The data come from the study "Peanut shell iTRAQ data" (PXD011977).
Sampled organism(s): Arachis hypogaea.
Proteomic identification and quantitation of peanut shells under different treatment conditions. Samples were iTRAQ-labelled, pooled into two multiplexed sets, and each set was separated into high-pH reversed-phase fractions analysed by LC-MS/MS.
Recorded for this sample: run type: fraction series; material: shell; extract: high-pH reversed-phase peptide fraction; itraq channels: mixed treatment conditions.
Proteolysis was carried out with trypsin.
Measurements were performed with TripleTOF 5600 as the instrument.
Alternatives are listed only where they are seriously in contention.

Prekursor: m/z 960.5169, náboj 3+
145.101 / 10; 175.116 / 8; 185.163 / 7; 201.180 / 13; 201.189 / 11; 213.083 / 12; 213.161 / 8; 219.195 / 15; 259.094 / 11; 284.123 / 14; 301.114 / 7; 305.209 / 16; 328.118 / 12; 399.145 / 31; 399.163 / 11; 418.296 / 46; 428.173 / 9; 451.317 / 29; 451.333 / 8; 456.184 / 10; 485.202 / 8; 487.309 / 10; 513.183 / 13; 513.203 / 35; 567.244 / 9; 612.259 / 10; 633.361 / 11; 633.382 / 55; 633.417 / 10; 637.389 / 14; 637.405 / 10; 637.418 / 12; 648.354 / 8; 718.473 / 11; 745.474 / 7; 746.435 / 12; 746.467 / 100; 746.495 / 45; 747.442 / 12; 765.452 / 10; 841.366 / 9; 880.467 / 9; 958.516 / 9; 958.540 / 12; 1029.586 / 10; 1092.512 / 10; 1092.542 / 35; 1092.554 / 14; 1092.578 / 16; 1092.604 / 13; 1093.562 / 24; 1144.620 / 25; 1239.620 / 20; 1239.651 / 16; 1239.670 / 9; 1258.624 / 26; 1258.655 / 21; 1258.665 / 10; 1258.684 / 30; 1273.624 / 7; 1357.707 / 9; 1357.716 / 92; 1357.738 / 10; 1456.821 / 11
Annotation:
  451.317 y1 +K(+304.21)
  637.405 y2 +W
  765.452 y4 +GA
  880.467 y5 +D
  1092.554 y7 +PD
  1239.620 y8 +F
  418.296 b1 +(+304.21)-L
  633.382 b3 +SQ
  746.467 b4 +L
  958.540 b6 +PD
  1029.586 b7 +A
  1144.620 b8 +N(+0.98)
  1258.655 b9 +N
  1357.716 b10 +V
  747.442 y4-H2O
  487.309 b2-H2O
  718.473 a4
  284.123 PDA internal
  301.114 AN(+0.98)N internal
  612.259 PDAN(+0.98)NV internal
  305.209 intact tag
Shortlist:
- (+304.21)-LSQLPDAN(+0.98)NVVIAFPDDGAWK(+304.21) (prob. 90%)
- (+304.21)-LSQLPDANN(+0.98)VVIAFPDDGAWK(+304.21) (prob. 5%)
Mods: an iTRAQ 8-plex tag on the N-terminus, deamidation on N8 and an iTRAQ 8-plex tag on K21; Chemical formula: C117[13C]14H203N31[15N]2O39; Precursor mass error: -1.3 ppm; Bonds covered: 14 of 20; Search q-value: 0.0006; Protein match: ribose-phosphate diphosphokinase (Ahy_A07g031394, A0A444YEU5); Residues whose order the peaks leave open: S2-Q3, P5-D6, V11-A13, P15-D16, G18-A19